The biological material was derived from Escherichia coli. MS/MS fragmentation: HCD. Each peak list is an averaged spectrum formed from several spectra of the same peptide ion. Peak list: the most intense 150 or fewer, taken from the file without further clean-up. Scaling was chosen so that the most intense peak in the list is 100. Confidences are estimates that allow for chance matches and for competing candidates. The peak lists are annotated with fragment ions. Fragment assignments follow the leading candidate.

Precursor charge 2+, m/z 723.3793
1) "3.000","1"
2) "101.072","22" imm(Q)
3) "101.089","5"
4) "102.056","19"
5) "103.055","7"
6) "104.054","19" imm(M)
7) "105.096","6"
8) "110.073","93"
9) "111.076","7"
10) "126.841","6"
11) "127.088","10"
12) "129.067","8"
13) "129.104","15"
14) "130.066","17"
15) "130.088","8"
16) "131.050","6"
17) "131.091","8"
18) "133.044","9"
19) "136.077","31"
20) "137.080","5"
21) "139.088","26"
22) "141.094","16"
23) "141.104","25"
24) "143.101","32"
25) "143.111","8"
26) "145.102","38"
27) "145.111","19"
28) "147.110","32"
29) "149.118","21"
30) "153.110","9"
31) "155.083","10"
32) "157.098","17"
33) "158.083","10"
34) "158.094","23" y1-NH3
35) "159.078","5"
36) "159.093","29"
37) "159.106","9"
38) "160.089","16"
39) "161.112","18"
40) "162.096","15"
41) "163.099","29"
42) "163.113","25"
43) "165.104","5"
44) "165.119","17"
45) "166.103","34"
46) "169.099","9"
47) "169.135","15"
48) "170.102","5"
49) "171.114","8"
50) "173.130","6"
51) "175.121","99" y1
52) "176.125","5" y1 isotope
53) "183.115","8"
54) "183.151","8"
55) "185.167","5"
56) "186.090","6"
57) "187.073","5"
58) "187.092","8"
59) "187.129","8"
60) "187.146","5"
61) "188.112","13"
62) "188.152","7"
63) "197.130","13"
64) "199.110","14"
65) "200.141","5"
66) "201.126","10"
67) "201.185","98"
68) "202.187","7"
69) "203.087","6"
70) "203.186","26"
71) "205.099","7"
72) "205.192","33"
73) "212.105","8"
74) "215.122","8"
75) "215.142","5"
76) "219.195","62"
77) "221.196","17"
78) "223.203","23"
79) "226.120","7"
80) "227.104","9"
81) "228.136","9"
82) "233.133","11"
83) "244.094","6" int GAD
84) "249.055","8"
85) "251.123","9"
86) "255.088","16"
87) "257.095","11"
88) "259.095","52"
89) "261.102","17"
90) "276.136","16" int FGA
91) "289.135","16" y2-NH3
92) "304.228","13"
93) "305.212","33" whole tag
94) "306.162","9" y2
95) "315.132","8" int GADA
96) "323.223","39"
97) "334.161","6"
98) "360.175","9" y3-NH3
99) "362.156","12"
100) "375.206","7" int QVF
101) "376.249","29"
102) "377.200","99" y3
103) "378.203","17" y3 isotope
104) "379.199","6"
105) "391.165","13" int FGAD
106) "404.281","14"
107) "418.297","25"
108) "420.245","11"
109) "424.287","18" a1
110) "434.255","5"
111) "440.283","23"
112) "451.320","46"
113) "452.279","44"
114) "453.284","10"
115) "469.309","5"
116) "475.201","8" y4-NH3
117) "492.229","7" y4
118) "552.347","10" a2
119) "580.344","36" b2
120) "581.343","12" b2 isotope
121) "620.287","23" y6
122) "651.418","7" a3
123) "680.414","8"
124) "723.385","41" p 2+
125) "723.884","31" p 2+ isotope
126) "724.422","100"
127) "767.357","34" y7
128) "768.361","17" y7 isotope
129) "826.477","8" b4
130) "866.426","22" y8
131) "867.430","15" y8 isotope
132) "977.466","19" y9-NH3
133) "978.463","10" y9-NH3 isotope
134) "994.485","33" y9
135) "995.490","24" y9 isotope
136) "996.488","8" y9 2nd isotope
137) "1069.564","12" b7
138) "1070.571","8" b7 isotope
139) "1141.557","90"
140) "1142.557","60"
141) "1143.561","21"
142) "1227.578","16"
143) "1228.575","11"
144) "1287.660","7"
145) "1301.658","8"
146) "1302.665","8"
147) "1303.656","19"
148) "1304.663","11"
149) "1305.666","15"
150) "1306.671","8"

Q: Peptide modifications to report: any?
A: Yes. Modification(s): an iTRAQ 8-plex tag on the N-terminus.

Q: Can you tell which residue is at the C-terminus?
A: That is arginine (R).

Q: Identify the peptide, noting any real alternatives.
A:
1) (itraq8)-FQVFGADAMR [very high, 99%]

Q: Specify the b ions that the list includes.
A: b2, b4 and b7.

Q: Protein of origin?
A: 3-oxoacyl-[acyl-carrier-protein] synthase 1 (fabB, P0A953), residues 112 to 121.

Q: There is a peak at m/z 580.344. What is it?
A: The identity of the m/z 580.344 peak is b2: the first 2 residues (FQ), charge 1+.